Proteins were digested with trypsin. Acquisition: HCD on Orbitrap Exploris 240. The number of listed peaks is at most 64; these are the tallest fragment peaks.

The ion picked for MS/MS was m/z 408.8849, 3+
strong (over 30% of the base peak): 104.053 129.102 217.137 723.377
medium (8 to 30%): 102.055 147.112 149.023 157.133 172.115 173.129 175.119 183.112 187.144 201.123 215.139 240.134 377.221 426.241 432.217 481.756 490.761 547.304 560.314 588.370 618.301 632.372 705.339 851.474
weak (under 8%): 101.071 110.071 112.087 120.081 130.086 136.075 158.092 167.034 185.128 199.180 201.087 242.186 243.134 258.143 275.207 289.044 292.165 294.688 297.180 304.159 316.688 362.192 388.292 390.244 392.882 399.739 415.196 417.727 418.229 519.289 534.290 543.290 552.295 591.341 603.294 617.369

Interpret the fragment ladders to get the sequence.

In neutral form, the 3+ precursor at m/z 408.8849 has a mass of 1223.633 Da.

From a start of water plus a proton (19.018), the y ions read from the C-terminal end:
y1 175.119: +156.101 = R
y2 304.159: +129.040 = E
y3 432.217: +128.058 = Q
y4 560.314: +128.097 = K
y5 723.377: +163.063 = Y
y6 851.474: +128.097 = K
Last y ion to whole peptide (MH+): 373.17 = a stretch that the mass alone does not identify

Result: <373.17>KYKQER, incomplete where a mass is shown.

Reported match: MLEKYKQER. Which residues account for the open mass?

MLE weighs 373.167, for the gap of 373.17.
Calculated mass 1223.633 Da; observed 1223.633 Da.

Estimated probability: 99%
Marked peaks: y1 at 175.12, y2 at 304.16, y3 at 432.22, y4 at 560.31, y5 at 723.38, y5(2+) at 362.19, y6 at 851.47, y6(2+) at 426.24, y7(2+) at 490.76, y8(2+) at 547.30, y1-17 at 158.09, y3-17 at 415.20, y4-17 at 543.29, y6-17(2+) at 417.73, y7-18(2+) at 481.76, a2 at 217.14, int(LE-28) at 215.14, int(EK-18) at 240.13, int(LE) at 243.13, int(EK) at 258.14, int(KY) at 292.17, int(LEKY) at 534.29, imm Q at 101.07, imm E at 102.06, imm M at 104.05, imm R-17 at 112.09, imm Y at 136.08, y6-17(2+) 13C at 418.23